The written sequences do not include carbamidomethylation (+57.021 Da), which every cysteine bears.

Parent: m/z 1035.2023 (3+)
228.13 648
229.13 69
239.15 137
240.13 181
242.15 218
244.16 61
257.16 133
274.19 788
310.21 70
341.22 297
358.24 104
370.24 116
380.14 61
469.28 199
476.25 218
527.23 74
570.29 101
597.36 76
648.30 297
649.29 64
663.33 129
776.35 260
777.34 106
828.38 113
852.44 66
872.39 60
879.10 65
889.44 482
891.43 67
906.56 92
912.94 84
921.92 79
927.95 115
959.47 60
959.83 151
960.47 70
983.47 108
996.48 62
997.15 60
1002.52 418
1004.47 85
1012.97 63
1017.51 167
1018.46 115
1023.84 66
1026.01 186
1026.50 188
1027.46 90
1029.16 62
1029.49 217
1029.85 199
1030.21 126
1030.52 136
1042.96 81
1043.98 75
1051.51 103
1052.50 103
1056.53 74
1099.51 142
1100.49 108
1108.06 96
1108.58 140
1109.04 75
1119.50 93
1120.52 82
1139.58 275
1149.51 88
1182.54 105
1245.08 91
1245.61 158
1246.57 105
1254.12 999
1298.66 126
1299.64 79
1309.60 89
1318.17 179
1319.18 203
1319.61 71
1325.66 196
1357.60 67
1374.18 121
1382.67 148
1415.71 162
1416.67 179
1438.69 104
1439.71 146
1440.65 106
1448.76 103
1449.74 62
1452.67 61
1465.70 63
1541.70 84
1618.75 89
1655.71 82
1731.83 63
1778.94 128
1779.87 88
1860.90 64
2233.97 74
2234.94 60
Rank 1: VQLQKPLVLNEADNTDWHLLQGDSDVR [99%]
Share of listed intensity explained: 47% | Bonds covered: 14 of 26 | Protein match: Kunitz-type protease inhibitor 1 (Spint1, Q9R097) | Organism: Mus musculus | Stretches of unproven order: V1-Q2, P6-V8, N10-D16, G22-D23, S24-D25, V26-R27
Peak annotations: b2+ 228.13, int(QL) 242.15, y2-NH3+ 257.16, y2+ 274.19, b3+ 341.22, int(LQK) 370.24, b4+ 469.28, y4+ 476.25, y10++ 570.29, b5+ 597.36, y6+ 648.30, y11++ 663.33, y7+ 776.35, y8+ 889.44, y9+ 1002.52, y18++ 1042.96, y19++ 1099.51, y10+ 1139.58, y22-NH3++ 1245.61, y22++ 1254.12, y23++ 1318.17, y11+ 1325.66, b25++ 1415.71, b16+ 1778.94

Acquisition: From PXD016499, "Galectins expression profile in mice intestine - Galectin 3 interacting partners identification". The sample originates from Mus musculus. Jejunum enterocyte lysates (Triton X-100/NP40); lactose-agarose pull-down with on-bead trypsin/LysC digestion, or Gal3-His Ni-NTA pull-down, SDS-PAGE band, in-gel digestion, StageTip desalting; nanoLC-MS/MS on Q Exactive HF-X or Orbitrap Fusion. Proteolytic enzyme: trypsin. Fragmentation type: HCD.